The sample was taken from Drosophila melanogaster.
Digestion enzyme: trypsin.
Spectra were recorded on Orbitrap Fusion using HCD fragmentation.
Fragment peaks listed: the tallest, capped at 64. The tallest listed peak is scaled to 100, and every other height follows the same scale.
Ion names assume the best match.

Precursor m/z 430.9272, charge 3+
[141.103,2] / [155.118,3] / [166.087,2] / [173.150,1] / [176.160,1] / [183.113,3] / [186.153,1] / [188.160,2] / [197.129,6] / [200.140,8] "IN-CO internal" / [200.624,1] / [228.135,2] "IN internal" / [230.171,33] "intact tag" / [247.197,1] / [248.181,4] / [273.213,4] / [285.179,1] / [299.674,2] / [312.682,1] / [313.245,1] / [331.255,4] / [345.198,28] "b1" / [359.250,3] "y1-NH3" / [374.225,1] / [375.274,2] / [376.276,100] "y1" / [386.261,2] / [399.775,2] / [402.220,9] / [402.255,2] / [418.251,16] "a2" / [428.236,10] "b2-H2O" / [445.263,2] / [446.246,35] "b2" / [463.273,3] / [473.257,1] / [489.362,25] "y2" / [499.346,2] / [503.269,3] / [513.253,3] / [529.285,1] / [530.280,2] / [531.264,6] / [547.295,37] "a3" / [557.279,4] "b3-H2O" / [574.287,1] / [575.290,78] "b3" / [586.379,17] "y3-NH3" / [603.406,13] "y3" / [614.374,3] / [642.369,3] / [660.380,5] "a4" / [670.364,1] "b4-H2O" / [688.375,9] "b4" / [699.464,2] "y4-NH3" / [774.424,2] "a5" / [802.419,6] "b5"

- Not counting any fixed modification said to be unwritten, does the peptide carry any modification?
  Yes (a TMT 6/10/11-plex tag on the N-terminus and a TMT 6/10/11-plex tag on K7).

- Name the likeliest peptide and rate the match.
  (tmt)-DTEINIK(tmt) [confident, 99%]

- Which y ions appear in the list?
  y1, y2 and y3.

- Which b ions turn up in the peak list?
  b1, b2, b3, b4 and b5.

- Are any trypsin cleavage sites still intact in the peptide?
  There are none.

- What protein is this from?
  Trehalose 6-phosphate phosphatase (Tppl, Q9VM18), residues 54 to 60.